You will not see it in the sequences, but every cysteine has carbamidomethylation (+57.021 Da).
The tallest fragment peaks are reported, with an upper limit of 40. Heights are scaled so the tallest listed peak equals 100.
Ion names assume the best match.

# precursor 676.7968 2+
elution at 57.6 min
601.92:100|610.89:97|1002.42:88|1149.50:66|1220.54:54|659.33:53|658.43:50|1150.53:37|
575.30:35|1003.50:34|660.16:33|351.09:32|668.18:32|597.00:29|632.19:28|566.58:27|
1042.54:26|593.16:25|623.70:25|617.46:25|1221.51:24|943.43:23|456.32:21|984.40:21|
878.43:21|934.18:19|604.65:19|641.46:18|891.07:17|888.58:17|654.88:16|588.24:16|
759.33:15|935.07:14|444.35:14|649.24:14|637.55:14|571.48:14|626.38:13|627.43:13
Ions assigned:
351.09 y3
878.43 y8
759.33 b7
1002.42 b10
1149.50 b11
575.30 b11 2+
1220.54 b12
610.89 b12 2+
984.40 b10-H2O
668.18 p-H2O 2+
1003.50 b10 13C
1150.53 b11 13C
1221.51 b12 13C
Best candidate: SGSNEFHGSVFAN
Match confidence: high, 99%
Other possibilities: none
Theoretical neutral mass: 1351.5793 Da
Precursor mass error: -0.2 ppm
Explained intensity: 45%
Precursor neutral mass: 1351.579 Da
Peptide ends: one end was not made by the enzyme
Residues whose order the peaks leave open: S1-E5, F6-H7, G8-V10

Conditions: The sample derives from Myxococcus xanthus DK 1622. The protease used was trypsin. MS/MS on LTQ Orbitrap Velos, fragmentation by CID. Low-resolution MS/MS; allow 0.5 m/z on fragment masses.